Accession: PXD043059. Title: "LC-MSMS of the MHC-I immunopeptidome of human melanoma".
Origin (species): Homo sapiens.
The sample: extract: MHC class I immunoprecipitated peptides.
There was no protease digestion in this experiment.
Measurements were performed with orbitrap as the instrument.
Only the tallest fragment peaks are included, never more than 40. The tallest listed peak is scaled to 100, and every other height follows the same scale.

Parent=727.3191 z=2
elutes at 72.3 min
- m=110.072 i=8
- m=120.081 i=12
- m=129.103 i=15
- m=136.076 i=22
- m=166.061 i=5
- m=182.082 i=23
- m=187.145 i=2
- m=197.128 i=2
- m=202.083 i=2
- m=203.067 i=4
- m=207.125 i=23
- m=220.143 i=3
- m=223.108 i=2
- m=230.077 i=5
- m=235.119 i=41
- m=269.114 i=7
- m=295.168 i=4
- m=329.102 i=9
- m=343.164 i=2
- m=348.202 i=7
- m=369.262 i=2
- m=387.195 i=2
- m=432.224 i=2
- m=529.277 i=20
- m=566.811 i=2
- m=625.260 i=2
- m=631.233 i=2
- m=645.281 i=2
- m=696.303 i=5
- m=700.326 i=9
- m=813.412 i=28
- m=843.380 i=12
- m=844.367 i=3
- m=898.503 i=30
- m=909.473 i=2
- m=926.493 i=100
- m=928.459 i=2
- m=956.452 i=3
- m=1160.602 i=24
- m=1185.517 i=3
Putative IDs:
* KMYSDAFLNDSY (very high)
Error: +0.4 ppm; Precursor neutral mass: 1452.624 Da; Order taken from the database: K1-D5, N9-D10
Ion assignments: [(120.081, "imm(F)"), (136.076, "imm(Y)"), (182.082, "y1"), (269.114, "y2"), (625.260, "b5"), (696.303, "b6"), (843.380, "b7"), (928.459, "a8"), (956.452, "b8"), (1185.517, "b10")]